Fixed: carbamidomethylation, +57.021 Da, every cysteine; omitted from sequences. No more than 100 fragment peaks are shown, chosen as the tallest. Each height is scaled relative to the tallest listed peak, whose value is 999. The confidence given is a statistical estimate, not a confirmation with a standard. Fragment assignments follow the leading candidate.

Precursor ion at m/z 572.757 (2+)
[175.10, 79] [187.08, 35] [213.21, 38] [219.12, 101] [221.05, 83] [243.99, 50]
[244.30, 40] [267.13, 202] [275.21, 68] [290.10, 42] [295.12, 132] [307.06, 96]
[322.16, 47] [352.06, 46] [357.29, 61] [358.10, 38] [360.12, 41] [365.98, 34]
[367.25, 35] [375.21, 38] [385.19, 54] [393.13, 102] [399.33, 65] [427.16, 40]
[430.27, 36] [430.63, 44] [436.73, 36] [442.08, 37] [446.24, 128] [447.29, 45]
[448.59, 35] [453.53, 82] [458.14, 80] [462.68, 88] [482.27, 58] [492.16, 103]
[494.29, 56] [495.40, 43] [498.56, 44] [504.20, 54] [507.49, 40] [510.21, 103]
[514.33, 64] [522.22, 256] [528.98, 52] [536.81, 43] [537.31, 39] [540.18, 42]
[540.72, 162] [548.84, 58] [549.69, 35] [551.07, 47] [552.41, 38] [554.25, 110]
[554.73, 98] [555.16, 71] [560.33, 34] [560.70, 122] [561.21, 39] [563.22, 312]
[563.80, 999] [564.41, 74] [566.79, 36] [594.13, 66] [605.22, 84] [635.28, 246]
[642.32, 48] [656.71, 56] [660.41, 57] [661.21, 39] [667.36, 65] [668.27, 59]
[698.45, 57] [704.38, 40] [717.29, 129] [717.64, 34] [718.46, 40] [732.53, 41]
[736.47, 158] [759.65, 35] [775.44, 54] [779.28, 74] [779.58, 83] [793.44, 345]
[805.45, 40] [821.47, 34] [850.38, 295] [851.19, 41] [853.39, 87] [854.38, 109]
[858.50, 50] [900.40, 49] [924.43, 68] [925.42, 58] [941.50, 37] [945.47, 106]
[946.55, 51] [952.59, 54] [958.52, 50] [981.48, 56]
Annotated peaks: 175.10 (y(1) +R); 322.16 (y(2) +M[Oxidation]); 393.13 (y(3) +A); 522.22 (y(4) +E); 635.28 (y(5) +L); 736.47 (y(6) +T); 793.44 (y(7) +G); 924.43 (y(8) +M); 462.68 (y(8)²⁺); 981.48 (y(9) +G); 221.05 (b(2) +YG); 352.06 (b(3) +M); 510.21 (b(5) +GT); 375.21 (y(3)-H2O); 504.20 (y(4)-H2O); 775.44 (y(7)-H2O); 492.16 (b(5)-H2O); 605.22 (b(6)-H2O); 805.45 (b(8)-H2O); 563.80 (precursor-H2O²⁺)
Best hit: YGMGTLEAM[Oxidation]R, probability 99%
Elemental formula: C47H77N13O16S2; Monoisotopic mass: 1143.5053 Da; Cleavages seen: 9 of 9; Organism: Prymnesium parvum

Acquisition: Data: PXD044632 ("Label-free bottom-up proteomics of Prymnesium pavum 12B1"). The biological source of the sample is Prymnesium parvum. Sample details: strain: 12B1; material: lyophilized cell pellet; extract: tryptic peptides (urea/SDS lysate). Protease for the digest: trypsin. Peptides were fragmented with CID and the spectra were recorded on Orbitrap Fusion. Expect fragment mass errors of up to 0.5 m/z.